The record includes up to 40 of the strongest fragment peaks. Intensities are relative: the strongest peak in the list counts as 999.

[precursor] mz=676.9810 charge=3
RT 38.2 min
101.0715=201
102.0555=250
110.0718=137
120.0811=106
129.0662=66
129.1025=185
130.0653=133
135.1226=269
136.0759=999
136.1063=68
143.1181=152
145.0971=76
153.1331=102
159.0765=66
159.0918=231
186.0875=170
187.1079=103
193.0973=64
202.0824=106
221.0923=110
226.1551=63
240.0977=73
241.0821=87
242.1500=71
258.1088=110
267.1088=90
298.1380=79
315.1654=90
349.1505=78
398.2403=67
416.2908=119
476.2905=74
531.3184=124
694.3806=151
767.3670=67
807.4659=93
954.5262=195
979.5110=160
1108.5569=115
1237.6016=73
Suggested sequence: YGQEQWEEGDLYDK(+6)EK(+6), almost certain, 99%
PTMs: a heavy SILAC label on K14 and a heavy SILAC label on K16; Matched intensity: 65%; Bond coverage: 10 of 15; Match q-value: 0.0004; Residues whose order the peaks leave open: Y1-G2, E4-W6, G9-D10, K14-E15
Peak assignments:
* 153.13 = y1
* 416.29 = y3
* 531.32 = y4
* 694.38 = y5
* 807.47 = y6
* 979.51 = y8
* 1108.56 = y9
* 1237.60 = y10
* 221.09 = b2
* 349.15 = b3
* 135.12 = y1-H2O
* 136.11 = y1-NH3
* 767.37 = y12-H2O²⁺
* 193.10 = a2
* 186.09 = internal GQ
* 240.10 = internal QE-H2O
* 258.11 = internal QE
* 101.07 = imm Q
* 102.06 = imm E
* 136.08 = imm Y
* 159.09 = imm W

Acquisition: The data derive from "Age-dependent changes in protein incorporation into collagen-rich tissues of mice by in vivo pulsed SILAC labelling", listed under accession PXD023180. The sample was obtained from Mus musculus. Experimental condition: treatment: pulsed SILAC heavy lysine diet. The digesting enzyme was trypsin. Fragmentation was done with HCD.